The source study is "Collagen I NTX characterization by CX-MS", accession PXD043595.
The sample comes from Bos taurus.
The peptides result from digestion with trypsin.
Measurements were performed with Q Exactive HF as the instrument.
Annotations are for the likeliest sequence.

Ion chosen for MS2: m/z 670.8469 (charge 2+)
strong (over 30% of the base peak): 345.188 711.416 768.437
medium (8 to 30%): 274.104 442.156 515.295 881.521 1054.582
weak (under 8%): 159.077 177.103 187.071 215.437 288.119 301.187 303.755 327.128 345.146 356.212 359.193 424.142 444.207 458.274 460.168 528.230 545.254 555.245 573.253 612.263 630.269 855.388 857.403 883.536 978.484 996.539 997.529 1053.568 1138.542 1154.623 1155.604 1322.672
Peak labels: 345.188 -> y3, 458.274 -> y4, 515.295 -> y5, 711.416 -> y7, 356.212 -> y7(2+), 768.437 -> y8, 881.521 -> y9, 996.539 -> y10, 1053.568 -> y11, 1154.623 -> y12, 187.071 -> b2, 288.119 -> b3, 460.168 -> b5, 573.253 -> b6, 630.269 -> b7, 327.128 -> b4-18, 442.156 -> b5-18, 555.245 -> b6-18, 612.263 -> b7-18, 978.484 -> b11-18, 159.077 -> a2, 545.254 -> a6, 274.104 -> int. TGD
First choice: GETGDIGPVGLP(+15.99)GR, probability 0.70; none of these, probability 0.30